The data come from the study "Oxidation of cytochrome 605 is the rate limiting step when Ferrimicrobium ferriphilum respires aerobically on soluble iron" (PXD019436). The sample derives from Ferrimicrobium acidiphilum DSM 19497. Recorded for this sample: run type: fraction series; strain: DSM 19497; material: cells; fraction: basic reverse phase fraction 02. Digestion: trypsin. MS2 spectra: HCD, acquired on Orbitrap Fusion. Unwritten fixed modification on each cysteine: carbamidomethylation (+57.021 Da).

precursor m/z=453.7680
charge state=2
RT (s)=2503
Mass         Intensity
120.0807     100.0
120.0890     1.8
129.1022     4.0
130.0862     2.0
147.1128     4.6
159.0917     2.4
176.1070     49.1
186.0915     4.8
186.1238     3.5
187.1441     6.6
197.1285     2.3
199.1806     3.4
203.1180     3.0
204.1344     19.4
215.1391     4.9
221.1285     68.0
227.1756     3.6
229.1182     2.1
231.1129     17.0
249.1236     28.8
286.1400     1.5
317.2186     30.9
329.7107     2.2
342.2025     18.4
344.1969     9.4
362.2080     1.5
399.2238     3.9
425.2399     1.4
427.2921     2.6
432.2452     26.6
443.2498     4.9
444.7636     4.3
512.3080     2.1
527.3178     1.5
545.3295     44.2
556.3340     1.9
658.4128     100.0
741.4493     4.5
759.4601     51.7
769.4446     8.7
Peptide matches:
- FTLLDLGK (99%)
Molecular formula: C43H71N9O12 | Precursor error: -0.9 ppm | Share of listed intensity explained: 88% | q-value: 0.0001 | Source protein: Transcription termination/antitermination protein NusA (nusA, A0A0D8FWS4) | Residues: 130-137 | Species: Ferrimicrobium acidiphilum | Observed mass: 905.521 Da | Residues whose order the peaks leave open: none
Peak assignments:
| m/z | ion |
|---|---|
| 147.1128 | y1 |
| 204.1344 | y2 |
| 317.2186 | y3 |
| 432.2452 | y4 |
| 545.3295 | y5 |
| 658.4128 | y6 |
| 329.7107 | y6++ |
| 759.4601 | y7 |
| 249.1236 | b2 |
| 362.2080 | b3 |
| 129.1022 | y1-H2O |
| 130.0862 | y1-NH3 |
| 186.1238 | y2-H2O |
| 527.3178 | y5-H2O |
| 741.4493 | y7-H2O |
| 231.1129 | b2-H2O |
| 344.1969 | b3-H2O |
| 221.1285 | a2 |
| 444.7636 | parent-H2O++ |
| 187.1441 | internal TL-CO |
| 197.1285 | internal TL-H2O |
| 199.1806 | internal LL-CO |
| 215.1391 | internal TL |
| 227.1756 | internal LL |
| 229.1182 | internal LD |
| 286.1400 | internal DLG |
| 342.2025 | internal LLD |
| 399.2238 | internal LDLG |
| 443.2498 | internal TLLD |
| 120.0807 | imm F |